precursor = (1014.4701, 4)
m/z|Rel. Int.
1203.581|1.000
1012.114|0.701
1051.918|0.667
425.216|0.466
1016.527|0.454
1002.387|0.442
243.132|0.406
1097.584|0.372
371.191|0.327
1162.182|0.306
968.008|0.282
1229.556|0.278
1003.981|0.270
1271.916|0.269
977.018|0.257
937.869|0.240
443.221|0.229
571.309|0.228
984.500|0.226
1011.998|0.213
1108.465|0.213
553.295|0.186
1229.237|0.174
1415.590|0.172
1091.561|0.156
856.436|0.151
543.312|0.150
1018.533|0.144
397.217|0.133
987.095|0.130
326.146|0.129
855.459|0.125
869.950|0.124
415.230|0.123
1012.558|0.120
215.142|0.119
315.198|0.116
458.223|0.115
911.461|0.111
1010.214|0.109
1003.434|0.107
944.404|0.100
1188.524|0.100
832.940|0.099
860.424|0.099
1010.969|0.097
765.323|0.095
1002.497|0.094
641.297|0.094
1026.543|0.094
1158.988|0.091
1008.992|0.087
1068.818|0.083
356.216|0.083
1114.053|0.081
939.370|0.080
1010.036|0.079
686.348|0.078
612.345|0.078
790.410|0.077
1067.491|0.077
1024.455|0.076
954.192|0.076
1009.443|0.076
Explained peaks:
mz,ion
315.20,y3
765.32,y14^2
937.87,y17^2
1002.39,y18^2
1051.92,y19^2
1108.47,y20^2
1158.99,y21^2
1415.59,y26^2
1024.46,y28^3
1162.18,y32^3
243.13,b2
371.19,b3
458.22,b4
571.31,b5
856.44,b8
984.50,b9
1097.58,b10
869.95,b16^2
977.02,b18^2
1026.54,b19^2
553.30,b5-H2O
911.46,b17-H2O^2
968.01,b18-H2O^2
215.14,a2
543.31,a5
1010.21,precursor-NH3^4
Potential peptides:
1) LEQSLDGLQIKPEEASTLVEDDDSSNDTESNDQHPAK, probability 90%
PTMs: none; Formula: C166H264N46O72; Calculated monoisotopic mass: 4053.8411 Da; Bond coverage: 15 of 36; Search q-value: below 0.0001; Observed mass: 4053.851 Da; Order not shown by the fragments: L1-E2, D6-L8, P12-S16, S24-H34, P35-K37

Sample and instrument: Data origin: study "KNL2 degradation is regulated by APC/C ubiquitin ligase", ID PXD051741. Sample from Arabidopsis thaliana. The sample: extract: IgG bead affinity purification, in-gel tryptic digest. enzyme=trypsin. Run on maXis.